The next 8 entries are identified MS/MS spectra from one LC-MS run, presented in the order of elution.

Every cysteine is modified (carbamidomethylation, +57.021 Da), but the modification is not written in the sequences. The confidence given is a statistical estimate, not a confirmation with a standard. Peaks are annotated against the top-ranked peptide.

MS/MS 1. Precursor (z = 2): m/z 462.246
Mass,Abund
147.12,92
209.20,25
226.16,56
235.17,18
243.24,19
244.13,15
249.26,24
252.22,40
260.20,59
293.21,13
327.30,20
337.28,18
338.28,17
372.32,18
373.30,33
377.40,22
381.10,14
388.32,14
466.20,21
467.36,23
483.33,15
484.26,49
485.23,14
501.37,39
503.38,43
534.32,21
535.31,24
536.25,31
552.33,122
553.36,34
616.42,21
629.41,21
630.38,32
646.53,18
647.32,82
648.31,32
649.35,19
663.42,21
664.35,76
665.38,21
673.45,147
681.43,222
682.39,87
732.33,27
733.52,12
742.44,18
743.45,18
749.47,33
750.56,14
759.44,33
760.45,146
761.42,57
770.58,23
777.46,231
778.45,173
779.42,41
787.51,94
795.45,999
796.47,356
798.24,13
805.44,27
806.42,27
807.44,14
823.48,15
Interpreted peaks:
- y1 +K, 147.12
- y2 +L, 260.20
- y4 +EY, 552.33
- y5 +E, 681.43
- y6 +N, 795.45
- b4, 501.37
- b6 +YL, 777.46
- y4-H2O, 534.32
- y4-NH3, 535.31
- y5-H2O, 663.42
- b2-NH3, 226.16
- b4-NH3, 484.26
- b5-NH3, 647.32
- b6-H2O, 759.44
- b6-NH3, 760.45
- a6, 749.47
- b4-NH3+i, 485.23
- y4+i, 553.36
- b5-NH3+i, 648.31
- y5+i, 682.39
- b6-NH3+i, 761.42
- y6+i, 796.47
Matches:
  KNEEYLK (99%)
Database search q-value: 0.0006

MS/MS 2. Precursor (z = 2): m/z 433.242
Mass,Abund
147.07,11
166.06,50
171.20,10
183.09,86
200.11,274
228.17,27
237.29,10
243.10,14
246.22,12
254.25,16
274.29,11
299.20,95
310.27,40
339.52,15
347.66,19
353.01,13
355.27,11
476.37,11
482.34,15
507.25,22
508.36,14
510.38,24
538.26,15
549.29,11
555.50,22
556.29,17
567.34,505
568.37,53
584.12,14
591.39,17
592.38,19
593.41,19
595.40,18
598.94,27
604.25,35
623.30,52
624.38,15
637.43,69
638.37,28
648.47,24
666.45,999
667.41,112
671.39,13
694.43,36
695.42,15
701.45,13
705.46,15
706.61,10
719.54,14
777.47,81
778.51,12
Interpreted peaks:
- y2 +YK, 310.27
- y4 +TV, 510.38
- y5 +G, 567.34
- y6 +V, 666.45
- b2 +AQ, 200.11
- b3 +V, 299.20
- y6-H2O, 648.47
- y7-NH3, 777.47
- b2-NH3, 183.09
- y5+i, 568.37
- y6+i, 667.41
- y7-NH3+i, 778.51
Matches:
  AQVGTVYK (99%)
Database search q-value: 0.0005

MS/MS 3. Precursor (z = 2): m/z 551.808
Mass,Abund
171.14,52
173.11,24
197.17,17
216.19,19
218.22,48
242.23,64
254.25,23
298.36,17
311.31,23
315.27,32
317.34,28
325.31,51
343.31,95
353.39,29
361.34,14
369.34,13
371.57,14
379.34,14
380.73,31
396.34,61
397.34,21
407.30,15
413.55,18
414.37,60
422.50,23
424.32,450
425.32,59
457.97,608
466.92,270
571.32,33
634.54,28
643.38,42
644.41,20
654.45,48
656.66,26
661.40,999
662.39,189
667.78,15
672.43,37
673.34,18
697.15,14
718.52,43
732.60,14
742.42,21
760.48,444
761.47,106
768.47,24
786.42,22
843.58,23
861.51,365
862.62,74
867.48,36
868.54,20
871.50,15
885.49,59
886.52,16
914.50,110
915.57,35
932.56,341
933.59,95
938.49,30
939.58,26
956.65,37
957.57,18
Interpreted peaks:
- y2 +AK, 218.22
- y3 +V, 317.34
- y6 +ETN, 661.40
- y7 +V, 760.48
- y7^2, 380.73
- y8 +T, 861.51
- y9 +A, 932.56
- y9^2, 466.92
- b2 +GI, 171.14
- b3 +A, 242.23
- b4 +T, 343.31
- b6 +VE, 571.32
- b7 +T, 672.43
- b8 +N, 786.42
- b9 +V, 885.49
- b10 +A, 956.65
- y6-H2O, 643.38
- y7-H2O, 742.42
- y8-H2O, 843.58
- y9-H2O, 914.50
- y9-H2O^2, 457.97
- b4-H2O, 325.31
- b5-H2O, 424.32
- b7-H2O, 654.45
- b8-H2O, 768.47
- b9-H2O, 867.48
- b10-H2O, 938.49
- a4, 315.27
- b5-H2O+i, 425.32
- y6+i, 662.39
- b7+i, 673.34
- y7+i, 761.47
- y8+i, 862.62
- b9+i, 886.52
- y9+i, 933.59
- b10+i, 957.57
Matches:
  GIATVETNVAK (99%)
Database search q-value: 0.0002

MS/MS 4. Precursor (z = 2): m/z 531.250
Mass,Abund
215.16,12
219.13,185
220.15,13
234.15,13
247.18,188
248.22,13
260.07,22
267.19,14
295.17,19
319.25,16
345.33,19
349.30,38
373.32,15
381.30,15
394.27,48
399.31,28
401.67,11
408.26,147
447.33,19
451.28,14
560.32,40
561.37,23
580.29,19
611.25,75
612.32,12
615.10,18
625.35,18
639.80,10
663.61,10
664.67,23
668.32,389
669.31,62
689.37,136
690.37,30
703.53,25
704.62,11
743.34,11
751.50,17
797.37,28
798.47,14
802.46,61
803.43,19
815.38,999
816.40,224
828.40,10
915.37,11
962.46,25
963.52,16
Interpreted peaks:
- y5, 611.25
- y6 +G, 668.32
- y7 +F, 815.38
- y7^2, 408.26
- y8 +F, 962.46
- b2 +VF, 247.18
- b3 +F, 394.27
- y7-H2O, 797.37
- y7-H2O^2, 399.31
- a2, 219.13
- y5+i, 612.32
- y6+i, 669.31
- y7-H2O+i, 798.47
- y7+i, 816.40
- y8+i, 963.52
Matches:
  VFFGETM[+15.9949]SK (99%)
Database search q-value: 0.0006

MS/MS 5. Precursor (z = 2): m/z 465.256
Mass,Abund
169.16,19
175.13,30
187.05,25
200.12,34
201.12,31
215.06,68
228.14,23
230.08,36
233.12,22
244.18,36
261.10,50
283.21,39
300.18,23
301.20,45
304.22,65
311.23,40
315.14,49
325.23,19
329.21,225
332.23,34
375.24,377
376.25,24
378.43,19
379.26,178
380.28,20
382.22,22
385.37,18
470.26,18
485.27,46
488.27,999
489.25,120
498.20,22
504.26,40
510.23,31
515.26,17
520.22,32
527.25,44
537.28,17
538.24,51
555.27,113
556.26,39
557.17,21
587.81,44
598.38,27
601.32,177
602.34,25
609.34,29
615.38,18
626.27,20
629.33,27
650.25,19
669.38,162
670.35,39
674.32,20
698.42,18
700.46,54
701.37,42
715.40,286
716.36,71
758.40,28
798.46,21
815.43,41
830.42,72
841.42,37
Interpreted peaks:
- y1 +R, 175.13
- y2 +E, 304.22
- y3 +A, 375.24
- y4 +L, 488.27
- y5 +I, 601.32
- y6 +N, 715.40
- y7 +D, 830.42
- b2 +VD, 215.06
- b3 +N, 329.21
- b5 +IL, 555.27
- y4-H2O, 470.26
- b5-H2O, 537.28
- b5-NH3, 538.24
- b6-NH3, 609.34
- a2, 187.05
- a6, 598.38
- y3+i, 376.25
- y4+i, 489.25
- b5+i, 556.26
- y5+i, 602.34
- y6+i, 716.36
Matches:
  VDNILAER (95%)
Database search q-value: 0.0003

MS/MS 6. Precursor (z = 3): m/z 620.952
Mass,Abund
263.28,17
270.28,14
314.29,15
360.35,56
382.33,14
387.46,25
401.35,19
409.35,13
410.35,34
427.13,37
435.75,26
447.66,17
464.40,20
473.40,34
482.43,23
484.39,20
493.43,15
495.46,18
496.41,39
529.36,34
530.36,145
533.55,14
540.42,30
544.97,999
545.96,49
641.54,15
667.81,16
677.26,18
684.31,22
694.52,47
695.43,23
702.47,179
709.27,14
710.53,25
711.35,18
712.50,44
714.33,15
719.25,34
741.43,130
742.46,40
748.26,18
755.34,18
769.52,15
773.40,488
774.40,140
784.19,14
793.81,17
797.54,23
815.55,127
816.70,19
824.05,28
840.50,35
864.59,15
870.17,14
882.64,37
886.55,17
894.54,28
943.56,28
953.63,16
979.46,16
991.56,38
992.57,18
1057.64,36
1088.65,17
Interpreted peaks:
- y6, 797.54
- y7 +P, 894.54
- y8 +P, 991.56
- y8^2, 496.41
- y9^2 +P, 544.97
- b6, 702.47
- b7 +A, 773.40
- b8^2 +P, 435.75
- b7+i, 774.40
- y8+i, 992.57
Matches:
  DRDEEGAPPPLFQM[+15.9949]DK (99%)
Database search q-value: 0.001

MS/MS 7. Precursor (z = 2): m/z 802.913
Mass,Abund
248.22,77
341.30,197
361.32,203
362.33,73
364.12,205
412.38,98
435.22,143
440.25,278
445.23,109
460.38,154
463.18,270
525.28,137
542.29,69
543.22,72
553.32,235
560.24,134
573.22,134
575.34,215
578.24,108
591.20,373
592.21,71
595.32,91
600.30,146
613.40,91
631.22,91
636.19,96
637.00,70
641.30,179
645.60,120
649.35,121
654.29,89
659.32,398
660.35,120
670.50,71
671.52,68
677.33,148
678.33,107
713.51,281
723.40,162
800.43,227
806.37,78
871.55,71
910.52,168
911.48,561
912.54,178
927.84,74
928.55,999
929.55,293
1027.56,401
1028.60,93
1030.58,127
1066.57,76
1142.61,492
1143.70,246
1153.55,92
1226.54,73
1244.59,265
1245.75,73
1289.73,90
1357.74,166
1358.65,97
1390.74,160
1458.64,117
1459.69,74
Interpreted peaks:
- y2 +TK, 248.22
- y3 +I, 361.32
- y4 +V, 460.38
- y5 +D, 575.34
- y7 +PQ, 800.43
- y8 +Q, 928.55
- y9 +V, 1027.56
- y10 +D, 1142.61
- y11 +M[+15.9949], 1289.73
- y11^2, 645.60
- y12 +T, 1390.74
- b4, 463.18
- b5 +D, 578.24
- b6 +V, 677.33
- b9 +QPQ, 1030.58
- b11 +DV, 1244.59
- b12 +I, 1357.74
- b13 +T, 1458.64
- y8-H2O, 910.52
- y8-NH3, 911.48
- b4-H2O, 445.23
- b5-H2O, 560.24
- b6-H2O, 659.32
- b11-H2O, 1226.54
- a4, 435.22
- a6, 649.35
- b6-H2O+i, 660.35
- y8-NH3+i, 912.54
- y8+i, 929.55
- y9+i, 1028.60
- y10+i, 1143.70
- b11+i, 1245.75
- b12+i, 1358.65
- b13+i, 1459.69
Matches:
  TITM[+15.9949]DVQPQDVITK (99%)
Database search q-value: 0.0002

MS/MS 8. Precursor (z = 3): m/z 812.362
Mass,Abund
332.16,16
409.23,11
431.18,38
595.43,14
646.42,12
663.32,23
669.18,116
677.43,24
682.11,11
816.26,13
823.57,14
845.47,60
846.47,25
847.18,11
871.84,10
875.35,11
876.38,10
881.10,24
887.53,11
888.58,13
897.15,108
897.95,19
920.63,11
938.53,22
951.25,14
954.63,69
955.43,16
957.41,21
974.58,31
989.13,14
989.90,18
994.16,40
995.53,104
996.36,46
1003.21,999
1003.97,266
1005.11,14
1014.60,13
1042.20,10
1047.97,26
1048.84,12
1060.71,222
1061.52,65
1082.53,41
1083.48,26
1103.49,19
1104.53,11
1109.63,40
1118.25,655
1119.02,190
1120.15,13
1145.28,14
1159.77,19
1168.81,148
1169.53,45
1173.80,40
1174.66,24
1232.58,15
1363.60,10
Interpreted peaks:
- y7, 938.53
- y9 +GS, 1082.53
- y15^2, 897.15
- y16^2 +D, 954.63
- y17^2 +P, 1003.21
- y17^3, 669.18
- y18^2 +D, 1060.71
- y19^2 +D, 1118.25
- y20^2 +T, 1168.81
- b4, 431.18
- b12^2, 677.43
- y17-H2O^2, 994.16
- y9+i, 1083.48
Matches:
  VTDDPDYNRGGYGSDDLWYVK (99%)
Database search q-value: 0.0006

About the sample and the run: Peptides were produced with trypsin as the protease. The experiment used CID for fragmentation. Fragment tolerance: 0.5 m/z.